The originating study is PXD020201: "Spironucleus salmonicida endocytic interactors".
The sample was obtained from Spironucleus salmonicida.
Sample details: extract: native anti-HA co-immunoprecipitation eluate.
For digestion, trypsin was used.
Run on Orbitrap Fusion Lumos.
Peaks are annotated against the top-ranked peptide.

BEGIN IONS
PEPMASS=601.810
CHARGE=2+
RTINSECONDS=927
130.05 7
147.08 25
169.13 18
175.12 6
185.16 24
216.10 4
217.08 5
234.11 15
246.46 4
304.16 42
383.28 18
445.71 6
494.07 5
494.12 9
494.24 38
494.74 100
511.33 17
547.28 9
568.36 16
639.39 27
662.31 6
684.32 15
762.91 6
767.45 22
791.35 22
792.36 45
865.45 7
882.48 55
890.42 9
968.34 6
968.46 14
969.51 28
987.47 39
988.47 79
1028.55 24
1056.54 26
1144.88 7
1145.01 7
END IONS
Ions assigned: 130.05 -> y1-17 | 147.08 -> y1 | 216.10 -> y2-18 | 217.08 -> y2-17 | 234.11 -> y2 | 383.28 -> b3 | 511.33 -> b4 | 568.36 -> b5 | 639.39 -> b6 | 767.45 -> b7 | 865.45 -> b8-17 | 882.48 -> b8 | 969.51 -> b9 | 1028.55 -> a10 | 1056.54 -> b10
Rank 1: RLIQGAQDSSQ
Probability: 99%
Modified residues: none
Monoisotopic mass: 1201.6051 Da
Protein: Eukaryotic initiation factor 4E (SS50377_16175, V6LH42)
Residues the ladder does not order: R1-I3